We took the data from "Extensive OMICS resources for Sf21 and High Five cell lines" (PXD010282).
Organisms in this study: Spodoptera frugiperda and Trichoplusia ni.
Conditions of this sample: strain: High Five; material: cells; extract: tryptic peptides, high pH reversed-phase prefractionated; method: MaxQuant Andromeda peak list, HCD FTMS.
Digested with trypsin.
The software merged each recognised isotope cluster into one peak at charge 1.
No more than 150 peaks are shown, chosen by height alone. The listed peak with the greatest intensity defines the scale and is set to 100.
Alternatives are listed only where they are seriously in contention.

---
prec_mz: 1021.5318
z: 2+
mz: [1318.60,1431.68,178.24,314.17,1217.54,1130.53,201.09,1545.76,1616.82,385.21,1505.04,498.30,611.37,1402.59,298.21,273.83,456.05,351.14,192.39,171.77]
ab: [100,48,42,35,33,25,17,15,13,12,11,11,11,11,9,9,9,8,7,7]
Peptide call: EALLALLTSANQYYSTQR - very likely
PTMs: none
Molecular formula: C90H144N24O30
Intensity explained: 65%
Cleavages seen: 7 of 17
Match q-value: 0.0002
Precursor neutral mass: 2041.049 Da
Residues whose order the peaks leave open: E1-A2, L4-A5, A10-R18
Labelled peaks:
mz,ion
1130.53,y9+
1217.54,y10+
1318.60,y11+
1431.68,y12+
201.09,b2+
314.17,b3+
498.30,b5+
611.37,b6+